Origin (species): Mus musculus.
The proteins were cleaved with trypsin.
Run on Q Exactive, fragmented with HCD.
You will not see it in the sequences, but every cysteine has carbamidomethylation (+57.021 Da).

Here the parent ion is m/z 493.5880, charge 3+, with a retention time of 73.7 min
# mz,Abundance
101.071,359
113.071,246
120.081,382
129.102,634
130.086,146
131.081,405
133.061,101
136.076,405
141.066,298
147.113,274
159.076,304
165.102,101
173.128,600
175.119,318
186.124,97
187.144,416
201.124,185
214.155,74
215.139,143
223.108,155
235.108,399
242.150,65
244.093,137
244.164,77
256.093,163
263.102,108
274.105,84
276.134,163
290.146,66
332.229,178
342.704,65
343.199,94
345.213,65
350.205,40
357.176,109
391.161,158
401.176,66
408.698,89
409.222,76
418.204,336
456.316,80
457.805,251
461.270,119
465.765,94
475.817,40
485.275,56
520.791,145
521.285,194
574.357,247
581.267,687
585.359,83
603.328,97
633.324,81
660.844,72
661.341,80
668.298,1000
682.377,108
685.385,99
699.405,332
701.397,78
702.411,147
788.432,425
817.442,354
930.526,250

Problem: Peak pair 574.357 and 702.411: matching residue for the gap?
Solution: For a gap of 128.054, the match is glutamine (Q), with residue mass 128.059.

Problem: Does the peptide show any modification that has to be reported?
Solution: Yes. What should be reported: deamidation on N7.

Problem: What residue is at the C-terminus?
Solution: Lysine (K)

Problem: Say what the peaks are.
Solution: y1 +K = 147.113 | y3 +GK = 332.229 | y4 +E = 461.270 | y5 +L = 574.357 | y6 +Q = 702.411 | y7 +N[Deamidated] = 817.442 | y7^2+ = 409.222 | y8 +L = 930.526 | y8^2+ = 465.765 | y10^2+ +FQ = 603.328 | y11^2+ +D = 660.844 | b2 +GT = 159.076 | b3 +D = 274.105 | y1-H2O = 129.102 | y1-NH3 = 130.086 | y6-NH3 = 685.385 | y6-H2O^2+ = 342.704 | y6-NH3^2+ = 343.199 | y9-H2O^2+ = 520.791 | y9-NH3^2+ = 521.285 | b2-H2O = 141.066 | b3-H2O = 256.093 | a2 = 131.081 | int QLN[Deamidated] = 357.176 | int DFQ = 391.161 | imm Q = 101.071 | imm F = 120.081 | y11^2+ 13C = 661.341

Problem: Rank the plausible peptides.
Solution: GTDFQLN[Deamidated]QLEGKK 0.98

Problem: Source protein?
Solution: Serotransferrin (Tf, Q921I1), residues 123 to 135; number of other genes with the same peptide: 1.